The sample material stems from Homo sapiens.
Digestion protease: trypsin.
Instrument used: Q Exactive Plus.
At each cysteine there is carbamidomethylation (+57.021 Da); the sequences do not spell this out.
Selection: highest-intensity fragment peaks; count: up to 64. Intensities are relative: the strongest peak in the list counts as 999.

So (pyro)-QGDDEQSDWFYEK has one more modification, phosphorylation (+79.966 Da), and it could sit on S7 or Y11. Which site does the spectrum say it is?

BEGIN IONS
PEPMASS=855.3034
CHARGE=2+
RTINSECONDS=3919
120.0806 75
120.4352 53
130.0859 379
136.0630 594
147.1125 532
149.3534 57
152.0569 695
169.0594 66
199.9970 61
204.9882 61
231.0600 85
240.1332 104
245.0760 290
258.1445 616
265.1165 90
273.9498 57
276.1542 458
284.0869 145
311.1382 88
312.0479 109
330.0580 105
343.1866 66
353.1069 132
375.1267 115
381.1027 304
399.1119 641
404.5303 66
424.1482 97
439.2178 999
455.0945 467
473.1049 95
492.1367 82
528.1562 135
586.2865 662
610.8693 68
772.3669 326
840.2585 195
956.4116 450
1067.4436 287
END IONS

y3 at 439.2178, y4 at 586.2865 and y5 at 772.3669: consistent with S7, not with Y11. (pyro)-QGDDEQS(ph)DWFYEK, with S7 as the site.

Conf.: high
Marked peaks: 439.2178 (y3); 586.2865 (y4); 399.1119 (b4); 258.1445 (y2-H2O); 147.1125 (y1); 276.1542 (y2); 956.4116 (y7-H3PO4); 130.0859 (y1-NH3); 772.3669 (y5); 381.1027 (b4-H2O); 245.0760 (int. DE); 840.2585 (b8-H3PO4); 284.0869 (b3); 528.1562 (b5); 311.1382 (int. FY); 231.0600 (int. DD); 120.0806 (imm(F)); 169.0594 (b2)